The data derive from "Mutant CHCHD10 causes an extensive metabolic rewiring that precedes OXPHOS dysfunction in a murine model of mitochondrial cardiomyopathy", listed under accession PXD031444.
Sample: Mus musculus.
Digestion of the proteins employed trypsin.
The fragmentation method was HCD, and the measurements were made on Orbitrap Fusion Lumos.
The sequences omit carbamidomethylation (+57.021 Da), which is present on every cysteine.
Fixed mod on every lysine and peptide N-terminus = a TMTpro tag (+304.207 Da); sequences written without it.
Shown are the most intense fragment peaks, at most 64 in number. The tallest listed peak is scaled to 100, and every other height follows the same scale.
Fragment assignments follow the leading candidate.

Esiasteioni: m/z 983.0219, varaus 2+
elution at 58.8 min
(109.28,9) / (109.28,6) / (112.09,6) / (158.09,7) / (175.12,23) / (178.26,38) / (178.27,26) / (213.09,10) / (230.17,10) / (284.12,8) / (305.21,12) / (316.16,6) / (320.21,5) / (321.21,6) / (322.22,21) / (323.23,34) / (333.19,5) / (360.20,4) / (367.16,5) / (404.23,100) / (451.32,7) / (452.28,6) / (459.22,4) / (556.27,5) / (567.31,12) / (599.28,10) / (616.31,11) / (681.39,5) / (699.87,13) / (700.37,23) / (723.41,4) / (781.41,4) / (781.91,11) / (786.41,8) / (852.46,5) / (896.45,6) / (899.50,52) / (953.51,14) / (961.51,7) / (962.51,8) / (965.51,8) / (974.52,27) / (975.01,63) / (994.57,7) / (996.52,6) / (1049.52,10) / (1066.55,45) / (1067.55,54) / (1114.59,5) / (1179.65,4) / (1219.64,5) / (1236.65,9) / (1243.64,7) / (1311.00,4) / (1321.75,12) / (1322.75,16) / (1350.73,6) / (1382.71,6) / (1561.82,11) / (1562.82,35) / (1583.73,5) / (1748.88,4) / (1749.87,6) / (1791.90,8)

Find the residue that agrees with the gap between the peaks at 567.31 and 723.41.
Taking the difference yields 156.10, in agreement with arginine (R), residue mass 156.10.

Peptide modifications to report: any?
No, there is none to report.

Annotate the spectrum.
112.09 imm. R-NH3; 158.09 y1-NH3; 175.12 y1; 213.09 int(PD); 284.12 int(PDA); 305.21 whole tag; 316.16 y3-NH3; 333.19 y3; 404.23 y4; 452.28 b1; 567.31 b2; 599.28 y6-NH3; 616.31 y6; 699.87 y13^2; 723.41 b3; 781.41 b11^2; 786.41 y8; 852.46 b4; 899.50 y9; 974.52 parent-NH3^2; 996.52 y10-H2O; 1049.52 b6-NH3; 1066.55 b6; 1067.55 b6 13C; 1179.65 b7; 1219.64 b8-NH3; 1236.65 b8; 1561.82 b11

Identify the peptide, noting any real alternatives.
FDREVDIGIPDATGR
Match probability: 99%
Lower-ranked matches: n/a

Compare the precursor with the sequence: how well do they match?
A theoretical m/z of 983.0217 puts the error at +0.2 ppm.

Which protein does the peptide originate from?
Transitional endoplasmic reticulum ATPase (Vcp, Q01853), residues 363 to 377.

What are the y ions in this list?
y1, y3, y4, y6, y8, y9 and y13.

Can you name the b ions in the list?
b1, b2, b3, b4, b6, b7, b8 and b11.